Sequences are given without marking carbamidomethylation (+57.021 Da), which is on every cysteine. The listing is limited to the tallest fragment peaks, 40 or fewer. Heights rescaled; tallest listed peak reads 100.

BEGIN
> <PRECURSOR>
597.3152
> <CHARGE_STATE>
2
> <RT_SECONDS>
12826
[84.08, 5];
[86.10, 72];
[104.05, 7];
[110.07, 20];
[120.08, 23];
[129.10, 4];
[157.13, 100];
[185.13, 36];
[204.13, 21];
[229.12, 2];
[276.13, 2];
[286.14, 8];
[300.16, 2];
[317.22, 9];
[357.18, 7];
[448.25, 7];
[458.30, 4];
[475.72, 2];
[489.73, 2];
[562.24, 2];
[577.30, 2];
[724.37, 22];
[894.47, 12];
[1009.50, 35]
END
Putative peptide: ALDGLFEMIGK (prob. 0.99)
PTMs: none | Formula: C54H88N12O16S | Theoretical neutral mass: 1192.6162 Da | Precursor mass error: -0.3 ppm | Explained intensity: 92% | Bond coverage: 8 of 10
Peak labels:
  204.13 y2+
  317.22 y3+
  448.25 y4+
  577.30 y5+
  724.37 y6+
  894.47 y8+
  1009.50 y9+
  185.13 b2+
  300.16 b3+
  357.18 b4+
  129.10 y1-H2O+
  157.13 a2+
  229.12 internal LD
  286.14 internal LDG
  84.08 Imm-K-NH3
  86.10 Imm-L/I
  104.05 Imm-M
  120.08 Imm-F

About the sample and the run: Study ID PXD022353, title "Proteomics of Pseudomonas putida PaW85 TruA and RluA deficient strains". organism=Pseudomonas putida KT2440. Sample conditions: strain: PaW85 (KT2440 isogenic); material: whole cells; genotype: truA deletion; medium: M9 glucose + casamino acids; time: mid-log phase. Digested with trypsin. Spectrometer: LTQ Orbitrap XL.